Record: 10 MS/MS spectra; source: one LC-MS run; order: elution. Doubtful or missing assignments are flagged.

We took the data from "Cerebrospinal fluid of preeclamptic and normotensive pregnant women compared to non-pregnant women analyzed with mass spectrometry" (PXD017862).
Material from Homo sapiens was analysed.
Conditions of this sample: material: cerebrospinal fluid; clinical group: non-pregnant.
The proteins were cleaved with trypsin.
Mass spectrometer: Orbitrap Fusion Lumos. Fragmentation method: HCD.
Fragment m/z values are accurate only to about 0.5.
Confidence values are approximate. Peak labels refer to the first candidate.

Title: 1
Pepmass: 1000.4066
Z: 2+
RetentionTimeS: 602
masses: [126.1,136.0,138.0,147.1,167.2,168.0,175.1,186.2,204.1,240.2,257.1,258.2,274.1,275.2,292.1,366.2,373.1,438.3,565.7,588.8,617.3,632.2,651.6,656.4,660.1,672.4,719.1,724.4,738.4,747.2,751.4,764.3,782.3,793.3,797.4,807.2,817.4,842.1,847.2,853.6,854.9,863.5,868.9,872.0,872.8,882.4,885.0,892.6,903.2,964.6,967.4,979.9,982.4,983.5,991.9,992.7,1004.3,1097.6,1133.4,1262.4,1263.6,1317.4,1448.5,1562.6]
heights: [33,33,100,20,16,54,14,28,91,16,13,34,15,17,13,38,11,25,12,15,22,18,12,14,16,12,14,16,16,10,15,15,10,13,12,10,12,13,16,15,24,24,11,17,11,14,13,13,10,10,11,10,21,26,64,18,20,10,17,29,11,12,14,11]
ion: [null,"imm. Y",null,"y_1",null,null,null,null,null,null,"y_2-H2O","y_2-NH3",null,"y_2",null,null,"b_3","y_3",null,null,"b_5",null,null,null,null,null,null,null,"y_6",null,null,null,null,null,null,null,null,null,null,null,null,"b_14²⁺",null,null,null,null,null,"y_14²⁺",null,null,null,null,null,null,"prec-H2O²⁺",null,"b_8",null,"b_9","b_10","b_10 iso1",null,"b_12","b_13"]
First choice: SQ(+0.98)REDEEEEEGENYQK
Estimated confidence: 95%
Other contenders: none in contention

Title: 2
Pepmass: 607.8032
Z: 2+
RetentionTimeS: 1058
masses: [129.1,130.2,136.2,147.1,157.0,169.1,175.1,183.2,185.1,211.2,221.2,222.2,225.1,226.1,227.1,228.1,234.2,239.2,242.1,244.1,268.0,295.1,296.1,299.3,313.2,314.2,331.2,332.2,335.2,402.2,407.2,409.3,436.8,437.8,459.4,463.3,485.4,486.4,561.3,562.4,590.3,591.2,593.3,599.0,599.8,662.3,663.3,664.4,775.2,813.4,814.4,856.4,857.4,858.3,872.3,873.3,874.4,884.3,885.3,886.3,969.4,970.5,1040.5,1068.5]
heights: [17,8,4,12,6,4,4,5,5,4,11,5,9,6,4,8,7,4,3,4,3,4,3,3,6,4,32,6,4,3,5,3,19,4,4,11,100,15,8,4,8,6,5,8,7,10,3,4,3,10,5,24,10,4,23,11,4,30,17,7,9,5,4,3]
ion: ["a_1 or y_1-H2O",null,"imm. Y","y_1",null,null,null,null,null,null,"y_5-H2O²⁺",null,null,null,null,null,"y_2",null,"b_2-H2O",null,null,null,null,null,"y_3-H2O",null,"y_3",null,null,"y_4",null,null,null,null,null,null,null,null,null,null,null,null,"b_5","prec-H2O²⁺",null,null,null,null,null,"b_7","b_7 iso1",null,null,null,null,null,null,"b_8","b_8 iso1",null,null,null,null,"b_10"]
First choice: RCSVFYGAPSK
Estimated confidence: 95%
Other contenders: none in contention

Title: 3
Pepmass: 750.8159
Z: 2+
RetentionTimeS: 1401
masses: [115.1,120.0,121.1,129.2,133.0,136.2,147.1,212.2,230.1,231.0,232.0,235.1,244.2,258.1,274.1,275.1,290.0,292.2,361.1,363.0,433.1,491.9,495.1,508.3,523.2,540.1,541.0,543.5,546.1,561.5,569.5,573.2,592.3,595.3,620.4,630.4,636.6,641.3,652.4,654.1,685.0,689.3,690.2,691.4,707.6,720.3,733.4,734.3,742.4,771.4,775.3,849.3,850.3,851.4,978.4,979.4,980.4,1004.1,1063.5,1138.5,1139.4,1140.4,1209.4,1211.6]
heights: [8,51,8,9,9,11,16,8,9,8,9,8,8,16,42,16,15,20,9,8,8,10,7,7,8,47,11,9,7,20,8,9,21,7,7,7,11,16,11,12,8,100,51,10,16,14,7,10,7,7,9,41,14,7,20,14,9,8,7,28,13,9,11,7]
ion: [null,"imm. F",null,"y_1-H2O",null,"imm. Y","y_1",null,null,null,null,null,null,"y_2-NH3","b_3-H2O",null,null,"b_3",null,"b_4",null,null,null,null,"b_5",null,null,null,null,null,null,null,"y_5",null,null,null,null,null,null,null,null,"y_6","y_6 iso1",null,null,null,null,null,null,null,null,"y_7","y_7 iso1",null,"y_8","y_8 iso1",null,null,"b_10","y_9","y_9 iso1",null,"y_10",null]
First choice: GSFAC(+57.02)Q(+0.98)C(+57.02)PPGYQK
Estimated confidence: 99%
Other contenders: none in contention

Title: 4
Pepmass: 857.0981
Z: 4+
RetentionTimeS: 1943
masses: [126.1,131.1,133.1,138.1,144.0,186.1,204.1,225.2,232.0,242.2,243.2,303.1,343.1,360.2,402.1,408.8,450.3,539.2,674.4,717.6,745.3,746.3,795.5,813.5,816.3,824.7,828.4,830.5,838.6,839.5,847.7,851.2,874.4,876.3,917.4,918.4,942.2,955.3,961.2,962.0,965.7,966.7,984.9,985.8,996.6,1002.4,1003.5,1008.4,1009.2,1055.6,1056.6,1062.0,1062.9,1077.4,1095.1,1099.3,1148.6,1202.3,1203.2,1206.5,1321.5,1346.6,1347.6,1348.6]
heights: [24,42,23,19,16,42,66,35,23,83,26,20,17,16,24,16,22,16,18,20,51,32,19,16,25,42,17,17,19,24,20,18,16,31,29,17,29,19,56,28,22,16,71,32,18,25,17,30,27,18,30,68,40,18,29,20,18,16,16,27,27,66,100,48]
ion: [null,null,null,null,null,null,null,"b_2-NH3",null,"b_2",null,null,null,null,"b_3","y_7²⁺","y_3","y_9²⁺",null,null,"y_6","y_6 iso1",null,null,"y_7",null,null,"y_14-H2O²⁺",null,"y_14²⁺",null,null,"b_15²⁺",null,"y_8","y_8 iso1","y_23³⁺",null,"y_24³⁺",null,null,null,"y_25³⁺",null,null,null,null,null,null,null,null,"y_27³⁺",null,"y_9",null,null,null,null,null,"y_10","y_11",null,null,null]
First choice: IQC(+57.02)AAGYEQSEHNVC(+57.02)QDIDEC(+57.02)TAGTHN(+0.98)C(+57.02)R as its M+1 isotope
Estimated confidence: 85%
Other contenders: none in contention

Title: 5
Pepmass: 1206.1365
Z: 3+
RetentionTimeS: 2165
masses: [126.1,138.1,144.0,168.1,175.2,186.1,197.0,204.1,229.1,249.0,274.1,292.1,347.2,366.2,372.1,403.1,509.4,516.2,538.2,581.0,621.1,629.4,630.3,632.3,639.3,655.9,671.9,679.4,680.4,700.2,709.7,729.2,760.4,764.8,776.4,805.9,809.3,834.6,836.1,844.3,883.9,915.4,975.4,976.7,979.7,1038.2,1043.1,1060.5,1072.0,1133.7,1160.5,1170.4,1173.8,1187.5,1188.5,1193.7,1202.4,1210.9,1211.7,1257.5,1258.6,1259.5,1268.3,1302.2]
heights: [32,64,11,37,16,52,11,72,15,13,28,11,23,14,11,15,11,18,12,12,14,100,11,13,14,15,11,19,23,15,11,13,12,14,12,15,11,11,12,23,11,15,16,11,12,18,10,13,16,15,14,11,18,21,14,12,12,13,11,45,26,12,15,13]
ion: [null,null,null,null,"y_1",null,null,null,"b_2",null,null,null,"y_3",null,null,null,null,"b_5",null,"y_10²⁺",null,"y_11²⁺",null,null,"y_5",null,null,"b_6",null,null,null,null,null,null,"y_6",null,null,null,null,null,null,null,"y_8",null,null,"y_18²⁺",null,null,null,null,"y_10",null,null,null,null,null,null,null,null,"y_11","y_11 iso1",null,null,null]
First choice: LDDGDYLC(+57.02)EDGC(+57.02)QNNC(+57.02)PAC(+57.02)TPGQAQHYEGDR as its M+1 isotope
Estimated confidence: 85%
Other contenders: none in contention

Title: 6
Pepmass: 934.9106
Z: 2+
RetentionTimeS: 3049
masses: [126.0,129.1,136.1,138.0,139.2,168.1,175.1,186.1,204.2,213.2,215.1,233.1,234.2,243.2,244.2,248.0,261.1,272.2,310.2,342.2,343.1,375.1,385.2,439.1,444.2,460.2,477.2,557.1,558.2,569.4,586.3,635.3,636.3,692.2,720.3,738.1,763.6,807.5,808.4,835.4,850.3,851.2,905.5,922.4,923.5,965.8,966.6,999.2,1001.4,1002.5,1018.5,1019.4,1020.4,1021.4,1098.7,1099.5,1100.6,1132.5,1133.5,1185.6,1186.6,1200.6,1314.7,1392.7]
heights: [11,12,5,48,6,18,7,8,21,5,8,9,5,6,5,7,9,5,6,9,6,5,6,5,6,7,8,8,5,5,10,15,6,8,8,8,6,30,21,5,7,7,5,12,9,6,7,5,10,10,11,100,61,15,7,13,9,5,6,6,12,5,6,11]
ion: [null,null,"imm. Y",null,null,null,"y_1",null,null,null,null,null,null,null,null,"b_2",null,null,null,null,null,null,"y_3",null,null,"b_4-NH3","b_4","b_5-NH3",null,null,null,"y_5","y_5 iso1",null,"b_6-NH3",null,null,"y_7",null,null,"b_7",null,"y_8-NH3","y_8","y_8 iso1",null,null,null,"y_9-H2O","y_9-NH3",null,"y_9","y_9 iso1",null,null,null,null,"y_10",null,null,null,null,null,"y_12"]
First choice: SC(+57.02)DNPYIPN(+0.98)GDYSPLR
Estimated confidence: 40%
Other contenders: none in contention

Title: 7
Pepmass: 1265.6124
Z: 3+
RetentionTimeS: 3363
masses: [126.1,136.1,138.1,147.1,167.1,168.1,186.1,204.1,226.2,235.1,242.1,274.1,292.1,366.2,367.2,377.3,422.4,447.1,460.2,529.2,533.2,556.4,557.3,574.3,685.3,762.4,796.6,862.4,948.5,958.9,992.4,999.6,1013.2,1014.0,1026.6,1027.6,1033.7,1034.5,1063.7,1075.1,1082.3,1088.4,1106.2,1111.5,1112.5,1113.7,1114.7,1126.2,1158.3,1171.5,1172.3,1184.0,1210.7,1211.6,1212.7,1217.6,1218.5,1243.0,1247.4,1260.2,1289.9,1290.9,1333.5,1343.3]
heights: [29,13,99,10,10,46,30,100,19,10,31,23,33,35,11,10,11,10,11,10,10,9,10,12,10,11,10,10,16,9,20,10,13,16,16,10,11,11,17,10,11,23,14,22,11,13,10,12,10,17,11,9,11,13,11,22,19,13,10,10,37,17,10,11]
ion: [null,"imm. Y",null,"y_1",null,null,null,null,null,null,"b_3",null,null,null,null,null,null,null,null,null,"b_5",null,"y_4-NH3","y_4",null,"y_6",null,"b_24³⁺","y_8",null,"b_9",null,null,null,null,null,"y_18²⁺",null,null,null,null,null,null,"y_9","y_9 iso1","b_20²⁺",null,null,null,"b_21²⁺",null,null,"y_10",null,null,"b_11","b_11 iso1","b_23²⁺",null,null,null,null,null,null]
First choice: AAVYQPQPHPQPPPYGHC(+57.02)VTDSGVVYSVGMQWLK as its M+1 isotope
Estimated confidence: 65%
Other contenders: AAVYQPQPHPQ(+0.98)PPPYGHC(+57.02)VTDSGVVYSVGMQWLK (confidence 5%)

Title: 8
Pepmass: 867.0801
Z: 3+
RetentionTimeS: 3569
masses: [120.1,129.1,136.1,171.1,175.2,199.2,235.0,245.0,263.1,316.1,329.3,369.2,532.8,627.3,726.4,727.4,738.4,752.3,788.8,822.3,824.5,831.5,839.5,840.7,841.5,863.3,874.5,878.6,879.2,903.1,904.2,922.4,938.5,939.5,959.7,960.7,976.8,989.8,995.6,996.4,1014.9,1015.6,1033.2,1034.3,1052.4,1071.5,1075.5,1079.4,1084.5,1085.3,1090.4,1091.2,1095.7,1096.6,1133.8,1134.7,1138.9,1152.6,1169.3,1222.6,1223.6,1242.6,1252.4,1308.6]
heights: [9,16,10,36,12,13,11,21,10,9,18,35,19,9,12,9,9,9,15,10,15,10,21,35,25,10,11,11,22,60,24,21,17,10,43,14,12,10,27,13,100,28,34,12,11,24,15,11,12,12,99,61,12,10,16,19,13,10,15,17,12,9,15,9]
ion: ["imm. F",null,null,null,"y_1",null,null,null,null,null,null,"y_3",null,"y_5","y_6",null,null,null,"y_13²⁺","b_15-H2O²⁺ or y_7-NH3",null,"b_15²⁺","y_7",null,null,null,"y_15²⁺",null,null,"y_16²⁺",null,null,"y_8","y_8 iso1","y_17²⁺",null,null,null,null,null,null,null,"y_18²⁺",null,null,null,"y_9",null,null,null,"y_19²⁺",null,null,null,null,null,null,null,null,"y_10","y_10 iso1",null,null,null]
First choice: C(+57.02)TASN(+0.98)FLGTATHDFHVIVEEPPR
Estimated confidence: 40%
Other contenders: none in contention

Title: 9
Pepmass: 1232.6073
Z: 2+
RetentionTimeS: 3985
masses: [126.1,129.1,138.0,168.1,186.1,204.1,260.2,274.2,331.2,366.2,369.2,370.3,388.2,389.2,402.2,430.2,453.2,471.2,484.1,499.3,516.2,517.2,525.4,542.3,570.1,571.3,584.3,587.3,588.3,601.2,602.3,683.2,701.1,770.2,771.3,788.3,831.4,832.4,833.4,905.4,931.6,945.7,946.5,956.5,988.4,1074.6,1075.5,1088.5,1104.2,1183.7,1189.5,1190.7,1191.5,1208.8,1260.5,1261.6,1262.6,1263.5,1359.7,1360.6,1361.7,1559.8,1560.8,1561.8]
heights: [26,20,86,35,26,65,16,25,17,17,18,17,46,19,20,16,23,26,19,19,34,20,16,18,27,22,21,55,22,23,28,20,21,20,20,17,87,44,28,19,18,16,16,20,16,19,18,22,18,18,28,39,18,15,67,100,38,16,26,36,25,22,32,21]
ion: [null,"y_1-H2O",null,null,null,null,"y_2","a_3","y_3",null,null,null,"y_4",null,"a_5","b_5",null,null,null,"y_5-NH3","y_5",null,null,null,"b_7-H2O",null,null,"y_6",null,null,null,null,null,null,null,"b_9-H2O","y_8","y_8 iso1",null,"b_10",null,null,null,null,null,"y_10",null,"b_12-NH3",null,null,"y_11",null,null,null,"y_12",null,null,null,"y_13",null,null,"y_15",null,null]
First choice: VSN(+0.98)GAGTMSVSLVADENPFAQGALK
Estimated confidence: 98%
Other contenders: none in contention

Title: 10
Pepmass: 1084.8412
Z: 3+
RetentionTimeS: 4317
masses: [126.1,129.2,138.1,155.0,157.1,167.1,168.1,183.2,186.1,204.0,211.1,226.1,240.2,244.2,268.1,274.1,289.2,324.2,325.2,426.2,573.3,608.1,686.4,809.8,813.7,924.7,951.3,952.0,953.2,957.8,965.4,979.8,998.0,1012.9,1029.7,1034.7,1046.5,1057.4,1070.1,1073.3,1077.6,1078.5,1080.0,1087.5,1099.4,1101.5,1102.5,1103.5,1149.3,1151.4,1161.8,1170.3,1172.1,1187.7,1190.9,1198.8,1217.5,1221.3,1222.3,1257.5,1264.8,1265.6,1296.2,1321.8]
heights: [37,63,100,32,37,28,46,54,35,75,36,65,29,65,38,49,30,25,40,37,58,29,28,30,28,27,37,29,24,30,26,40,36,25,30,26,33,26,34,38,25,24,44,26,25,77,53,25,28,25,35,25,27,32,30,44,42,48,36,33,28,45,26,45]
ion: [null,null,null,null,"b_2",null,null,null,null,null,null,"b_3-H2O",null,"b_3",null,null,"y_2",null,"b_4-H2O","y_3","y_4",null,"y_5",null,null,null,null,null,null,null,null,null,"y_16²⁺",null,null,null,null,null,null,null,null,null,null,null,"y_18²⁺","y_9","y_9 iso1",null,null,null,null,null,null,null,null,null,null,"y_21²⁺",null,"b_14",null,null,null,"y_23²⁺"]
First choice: GVSVGPILSSSASDIFC(+57.02)DNEN(+0.98)GPNFLFHNR as its M+1 isotope
Estimated confidence: 65%
Other contenders: GVSVGPILSSSASDIFC(+57.02)DNEN(+0.98)GPN(+0.98)FLFHNR (confidence 10%); GVSVGPILSSSASDIFC(+57.02)DNENGPN(+0.98)FLFHNR as its M+1 isotope (confidence 5%)
Either deamidation, or the instrument picked a heavier isotope.